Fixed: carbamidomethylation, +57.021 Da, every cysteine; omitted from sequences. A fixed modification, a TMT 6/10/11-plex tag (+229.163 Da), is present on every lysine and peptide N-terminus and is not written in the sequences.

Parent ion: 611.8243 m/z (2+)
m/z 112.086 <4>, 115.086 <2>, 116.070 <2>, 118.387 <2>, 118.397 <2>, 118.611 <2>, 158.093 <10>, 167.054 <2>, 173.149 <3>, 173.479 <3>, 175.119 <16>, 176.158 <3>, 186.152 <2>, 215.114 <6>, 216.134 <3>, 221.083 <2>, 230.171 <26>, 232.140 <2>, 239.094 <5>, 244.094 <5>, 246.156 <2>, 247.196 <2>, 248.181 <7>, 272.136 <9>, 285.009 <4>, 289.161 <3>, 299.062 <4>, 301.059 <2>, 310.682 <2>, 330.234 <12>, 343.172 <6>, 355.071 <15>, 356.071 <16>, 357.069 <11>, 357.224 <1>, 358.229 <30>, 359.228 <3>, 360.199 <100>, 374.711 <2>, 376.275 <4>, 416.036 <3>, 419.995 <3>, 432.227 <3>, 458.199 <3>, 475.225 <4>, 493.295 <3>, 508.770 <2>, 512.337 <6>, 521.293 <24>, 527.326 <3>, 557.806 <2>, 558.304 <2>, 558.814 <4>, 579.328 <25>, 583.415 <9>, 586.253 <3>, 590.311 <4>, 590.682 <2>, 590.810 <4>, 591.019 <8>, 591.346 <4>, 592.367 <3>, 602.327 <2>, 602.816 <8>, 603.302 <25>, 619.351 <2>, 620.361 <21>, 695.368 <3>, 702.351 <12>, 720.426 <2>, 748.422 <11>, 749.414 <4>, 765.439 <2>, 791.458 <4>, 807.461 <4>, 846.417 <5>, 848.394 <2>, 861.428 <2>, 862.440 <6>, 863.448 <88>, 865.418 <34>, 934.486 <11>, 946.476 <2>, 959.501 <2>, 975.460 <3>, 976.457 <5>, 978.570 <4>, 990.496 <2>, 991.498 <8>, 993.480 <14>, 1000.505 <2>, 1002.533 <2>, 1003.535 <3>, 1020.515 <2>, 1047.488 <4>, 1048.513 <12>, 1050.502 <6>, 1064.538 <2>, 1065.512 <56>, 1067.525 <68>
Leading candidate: QYVQDAGGR
Certainty: 99%
Mods: only the fixed ones; Chemical formula: C49[13C]4H84N15[15N]O17; Calculated mass: 1221.6305 Da; Precursor error: +2.9 ppm; Share of listed intensity explained: 55%; Bond coverage: 8 of 8; Source protein: Flagellar associated protein (CHLRE_02g081050v5, A0A2K3E0J7); Position in protein: 283-291; Organism: Chlamydomonas reinhardtii; Stretches of unproven order: none
Fragment annotation:
immonium R-NH3	112.09
y(1)-NH3	158.09
y(1)	175.12
y(2)-NH3	215.11
tag ion	230.17
y(2)	232.14
internal QD	244.09
y(3)-NH3	272.14
y(3)	289.16
a(1)	330.23
y(4)-NH3	343.17
b(1)	358.23
y(4)	360.20
y(5)-NH3	458.20
y(5)	475.23
a(2)	493.30
b(2)	521.29
y(6)-NH3	586.25
a(3)	592.37
precursor-H2O²⁺	602.82
precursor-NH3²⁺	603.30
b(3)	620.36
y(7)	702.35
a(4)	720.43
b(4)	748.42
b(5)-NH3	846.42
y(8)-NH3	848.39
b(5)	863.45
y(8)	865.42
b(6)	934.49
b(7)	991.50

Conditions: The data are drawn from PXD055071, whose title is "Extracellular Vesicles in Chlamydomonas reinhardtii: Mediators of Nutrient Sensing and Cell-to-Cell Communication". The biological material was derived from Chlamydomonas reinhardtii. Digestion: trypsin. The spectra come from Orbitrap Fusion, and fragmentation was by HCD.